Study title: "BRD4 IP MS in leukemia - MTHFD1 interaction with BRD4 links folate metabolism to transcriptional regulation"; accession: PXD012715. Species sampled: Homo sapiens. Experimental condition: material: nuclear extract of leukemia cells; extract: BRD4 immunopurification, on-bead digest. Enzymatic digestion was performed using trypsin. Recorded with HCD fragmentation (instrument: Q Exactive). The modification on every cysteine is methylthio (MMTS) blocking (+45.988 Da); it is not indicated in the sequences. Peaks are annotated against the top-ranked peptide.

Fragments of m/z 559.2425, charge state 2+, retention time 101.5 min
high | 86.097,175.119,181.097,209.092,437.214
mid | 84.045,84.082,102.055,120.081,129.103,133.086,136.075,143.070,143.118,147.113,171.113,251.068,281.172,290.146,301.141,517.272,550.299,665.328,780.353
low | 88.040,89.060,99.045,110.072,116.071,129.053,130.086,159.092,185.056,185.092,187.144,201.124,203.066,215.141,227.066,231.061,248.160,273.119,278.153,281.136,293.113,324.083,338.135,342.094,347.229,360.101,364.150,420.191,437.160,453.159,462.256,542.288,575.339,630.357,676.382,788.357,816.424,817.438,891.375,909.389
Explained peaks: a(1) at 84.045 | L/I immonium at 86.097 | D immonium at 88.040 | E immonium at 102.055 | F immonium at 120.081 | y(1) at 175.119 | a(2) at 181.097 | internal-DD-28 at 203.066 | b(2) at 209.092 | internal-DD at 231.061 | y(2)-17 at 273.119 | y(2) at 290.146 | b(3) at 338.135 | internal-EDD-18 at 342.094 | internal-EDD at 360.101 | y(3)-17 at 420.191 | y(3) at 437.214 | b(4) at 453.159 | y(4) at 550.299 | y(5) at 665.328 | y(6) at 780.353 | y(7) at 909.389
Proposed peptide: [Gln->pyro-Glu]-QPEDDLFDR
Match probability: 0.99
Modifications: cyclisation to pyroglutamate on the N-terminus | Calculated monoisotopic mass: 1116.4724 Da | Error: -1.7 ppm | Matched intensity: 59% | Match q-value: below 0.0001 | Source protein: DNA topoisomerase 1 (TOP1, P11387) | Protein positions: 559-567 | Taxon: Homo sapiens | Precursor neutral mass: 1116.470 Da | Order taken from the database: Q1-P2